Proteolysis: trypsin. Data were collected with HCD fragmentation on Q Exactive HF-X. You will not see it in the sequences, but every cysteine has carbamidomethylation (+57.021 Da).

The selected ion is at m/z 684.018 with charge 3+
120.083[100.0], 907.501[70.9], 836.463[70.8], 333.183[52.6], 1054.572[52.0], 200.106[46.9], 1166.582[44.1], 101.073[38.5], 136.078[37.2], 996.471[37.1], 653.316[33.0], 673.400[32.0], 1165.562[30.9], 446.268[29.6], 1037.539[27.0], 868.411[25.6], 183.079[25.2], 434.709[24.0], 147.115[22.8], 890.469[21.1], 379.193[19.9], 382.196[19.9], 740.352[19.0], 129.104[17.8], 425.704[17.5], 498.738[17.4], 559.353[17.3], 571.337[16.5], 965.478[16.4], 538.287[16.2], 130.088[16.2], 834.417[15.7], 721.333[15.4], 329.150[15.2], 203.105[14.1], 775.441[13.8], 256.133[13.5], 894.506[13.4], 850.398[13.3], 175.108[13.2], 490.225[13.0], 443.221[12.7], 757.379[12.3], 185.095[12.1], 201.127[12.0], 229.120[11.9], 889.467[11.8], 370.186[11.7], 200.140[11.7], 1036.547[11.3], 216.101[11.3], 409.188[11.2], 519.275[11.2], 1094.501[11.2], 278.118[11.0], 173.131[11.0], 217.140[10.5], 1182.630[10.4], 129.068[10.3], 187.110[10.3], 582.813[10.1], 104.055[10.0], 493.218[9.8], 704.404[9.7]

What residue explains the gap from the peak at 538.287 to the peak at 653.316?
Peak-to-peak difference 115.029; matches aspartate (D), residue mass 115.027.

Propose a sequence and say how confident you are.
{"MIHGVDSQQFAYNLIGEK": 0.99}

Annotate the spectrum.
120.083: immonium F, 907.501: y8, 836.463: y7, 333.183: y3, 1054.572: y9, 101.073: immonium Q, 136.078: immonium Y, 996.471: b9, 653.316: b6, 673.400: y6, 446.268: y4, 1037.539: y9-NH3, 868.411: b8, 434.709: b8(2+), 147.115: y1, 890.469: y8-NH3, 382.196: b3, 740.352: b7, 129.104: y1-H2O, 425.704: b8-H2O(2+), 498.738: b9(2+), 559.353: y5, 538.287: b5, 130.088: y1-NH3, 850.398: b8-H2O, 490.225: b9-NH3(2+), 216.101: SQ internal, 409.188: HGVD internal, 519.275: y9-NH3(2+), 278.118: YN internal, 217.140: a2, 1182.630: y10, 582.813: y10-H2O(2+), 104.055: immonium M